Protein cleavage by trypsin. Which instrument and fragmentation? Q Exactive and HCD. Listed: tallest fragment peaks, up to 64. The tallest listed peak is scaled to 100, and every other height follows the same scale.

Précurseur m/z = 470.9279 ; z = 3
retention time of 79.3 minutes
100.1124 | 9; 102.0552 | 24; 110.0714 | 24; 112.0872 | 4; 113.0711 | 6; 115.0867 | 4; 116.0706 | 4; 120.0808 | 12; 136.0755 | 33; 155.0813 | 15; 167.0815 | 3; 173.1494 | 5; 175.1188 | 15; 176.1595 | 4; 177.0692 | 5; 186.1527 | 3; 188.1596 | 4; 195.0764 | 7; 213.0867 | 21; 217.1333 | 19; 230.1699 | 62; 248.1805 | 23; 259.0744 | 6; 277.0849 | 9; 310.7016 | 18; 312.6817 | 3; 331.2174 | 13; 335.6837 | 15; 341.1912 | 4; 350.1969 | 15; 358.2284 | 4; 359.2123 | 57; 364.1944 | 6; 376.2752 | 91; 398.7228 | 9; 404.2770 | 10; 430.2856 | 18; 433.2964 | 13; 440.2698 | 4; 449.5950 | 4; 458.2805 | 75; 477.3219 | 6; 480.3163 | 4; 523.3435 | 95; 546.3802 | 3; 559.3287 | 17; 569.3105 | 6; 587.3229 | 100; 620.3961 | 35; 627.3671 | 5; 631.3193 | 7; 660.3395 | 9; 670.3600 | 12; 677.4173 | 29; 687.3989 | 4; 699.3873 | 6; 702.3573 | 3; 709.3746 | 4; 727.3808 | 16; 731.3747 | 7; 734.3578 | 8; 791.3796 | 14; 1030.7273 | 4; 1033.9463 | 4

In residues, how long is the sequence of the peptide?
Peptide length = 8 residues.

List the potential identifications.
(tmt)-EVEM(ox)GPFK(tmt)
Reliability: very high

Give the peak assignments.
587.32 b3, 523.34 y2, 376.28 y1, 458.28 b2, 230.17 intact tag, 359.21 b1, 620.40 y3, 677.42 y4, 102.06 imm. E, 310.70 y3 2+, 430.29 a2, 559.33 a3, 727.38 b5-CH4SO, 155.08 internal GP, 791.38 b5, 331.22 a1, 120.08 imm. F, 670.36 b4-CH4SO, 277.08 internal EM(ox), 734.36 b4, 569.31 b3-H2O, 259.07 internal EM(ox)-H2O, 449.60 prec-CH4SO 3+, 440.27 b2-H2O